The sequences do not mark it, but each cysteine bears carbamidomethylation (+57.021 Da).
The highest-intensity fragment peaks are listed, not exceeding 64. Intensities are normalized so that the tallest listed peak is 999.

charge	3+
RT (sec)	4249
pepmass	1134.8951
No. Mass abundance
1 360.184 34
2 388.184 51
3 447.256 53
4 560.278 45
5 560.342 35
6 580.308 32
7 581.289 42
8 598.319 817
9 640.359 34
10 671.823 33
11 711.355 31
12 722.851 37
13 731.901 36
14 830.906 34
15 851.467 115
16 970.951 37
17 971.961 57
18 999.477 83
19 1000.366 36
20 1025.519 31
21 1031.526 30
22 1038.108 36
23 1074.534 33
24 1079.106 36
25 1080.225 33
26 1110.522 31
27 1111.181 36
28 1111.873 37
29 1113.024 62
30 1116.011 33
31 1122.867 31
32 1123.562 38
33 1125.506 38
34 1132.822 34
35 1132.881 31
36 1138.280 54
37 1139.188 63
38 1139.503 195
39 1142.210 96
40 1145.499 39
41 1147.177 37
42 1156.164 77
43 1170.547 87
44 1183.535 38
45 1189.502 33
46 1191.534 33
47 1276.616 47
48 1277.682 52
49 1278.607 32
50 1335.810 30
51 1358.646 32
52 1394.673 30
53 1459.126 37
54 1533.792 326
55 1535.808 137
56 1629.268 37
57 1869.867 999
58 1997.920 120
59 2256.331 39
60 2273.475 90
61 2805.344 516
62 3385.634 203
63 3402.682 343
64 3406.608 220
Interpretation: TTGQPIPGVNVNVQGAPN(+0.98)GASTGFDGNYQLSNVK
Match confidence: 65%
Alternative assignments: TTGQPIPGVNVNVQGAPNGASTGFDGN(+0.98)YQLSNVK, 15%; TTGQPIPGVNVNVQGAPNGASTGFDGNYQ(+0.98)LSNVK, 5%; anything else, 15%
The doubt is over which residue is modified.
Ion assignments, taking the likeliest candidate:
| m/z | ion |
|---|---|
| 388.184 | b4 |
| 447.256 | y4 |
| 560.278 | y10-H2O++ |
| 560.342 | y5 |
| 580.308 | b6-H2O |
| 581.289 | b6-NH3 |
| 598.319 | b6 |
| 851.467 | b9 |
| 970.951 | y19++ |
| 999.477 | y20++ |
| 1113.024 | y22++ |
| 1276.616 | y25++ |
| 1277.682 | b13 |
| 1394.673 | y28-NH3++ |
| 1533.792 | b16 |
| 1869.867 | y18 |
| 1997.920 | y20 |
| 2805.344 | y28 |

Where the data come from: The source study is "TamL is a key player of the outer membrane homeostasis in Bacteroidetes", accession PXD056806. The sample was obtained from Flavobacterium johnsoniae. The digest was prepared with trypsin. Tandem mass spectra were obtained on timsTOF Pro.